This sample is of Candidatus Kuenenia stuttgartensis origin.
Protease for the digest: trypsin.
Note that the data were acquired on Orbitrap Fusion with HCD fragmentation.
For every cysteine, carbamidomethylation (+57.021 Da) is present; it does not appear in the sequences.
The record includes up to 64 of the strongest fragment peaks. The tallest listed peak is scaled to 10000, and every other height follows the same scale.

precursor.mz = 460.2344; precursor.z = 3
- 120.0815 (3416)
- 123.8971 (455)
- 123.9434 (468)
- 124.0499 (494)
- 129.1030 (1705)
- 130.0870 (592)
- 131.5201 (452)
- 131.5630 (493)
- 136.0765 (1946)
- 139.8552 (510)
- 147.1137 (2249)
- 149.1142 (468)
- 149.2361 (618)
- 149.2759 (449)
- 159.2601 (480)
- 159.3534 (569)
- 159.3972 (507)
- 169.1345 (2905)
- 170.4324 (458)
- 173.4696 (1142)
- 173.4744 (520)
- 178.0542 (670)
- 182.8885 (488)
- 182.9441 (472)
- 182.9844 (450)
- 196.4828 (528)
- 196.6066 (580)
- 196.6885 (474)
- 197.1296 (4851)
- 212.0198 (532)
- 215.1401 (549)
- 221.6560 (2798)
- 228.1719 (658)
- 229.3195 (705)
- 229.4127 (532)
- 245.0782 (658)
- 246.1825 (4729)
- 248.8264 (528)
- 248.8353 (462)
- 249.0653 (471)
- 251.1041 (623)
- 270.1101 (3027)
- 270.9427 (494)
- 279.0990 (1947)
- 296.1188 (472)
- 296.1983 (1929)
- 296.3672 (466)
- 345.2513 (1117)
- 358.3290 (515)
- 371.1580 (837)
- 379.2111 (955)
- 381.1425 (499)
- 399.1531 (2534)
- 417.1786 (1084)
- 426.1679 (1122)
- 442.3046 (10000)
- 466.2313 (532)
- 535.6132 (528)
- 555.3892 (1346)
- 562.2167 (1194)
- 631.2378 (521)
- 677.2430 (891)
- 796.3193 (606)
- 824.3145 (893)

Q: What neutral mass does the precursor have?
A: From (m/z − 1.00728) × 3 we get 1377.681 Da.

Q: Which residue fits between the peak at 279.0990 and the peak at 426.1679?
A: The gap equals 147.0689 and corresponds to phenylalanine (F), which has a residue mass of 147.0684.

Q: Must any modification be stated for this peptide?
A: Nope.

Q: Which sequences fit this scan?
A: YDFPGDEIPVVK
Assignment confidence: 0.99
Alternative assignments: none found

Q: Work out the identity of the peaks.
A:
y1 147.1137
y2 246.1825
y3 345.2513
y4 442.3046
y4++ 221.6560
y5 555.3892
b2 279.0990
b3 426.1679
b7 824.3145
y1-H2O 129.1030
y1-NH3 130.0870
y2-H2O 228.1719
a2 251.1041
a7 796.3193
int. PV-CO 169.1345
int. PV 197.1296
int. DE 245.0782
int. PGD 270.1101
int. PVV 296.1983
int. PGDE 399.1531
int. DFPG 417.1786
imm(F) 120.0815
imm(Y) 136.0765

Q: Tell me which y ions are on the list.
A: y1, y2, y3, y4 and y5.

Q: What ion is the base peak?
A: m/z 442.3046 is assigned as y4, that is, the last 4 residues (PVVK), charge 1+.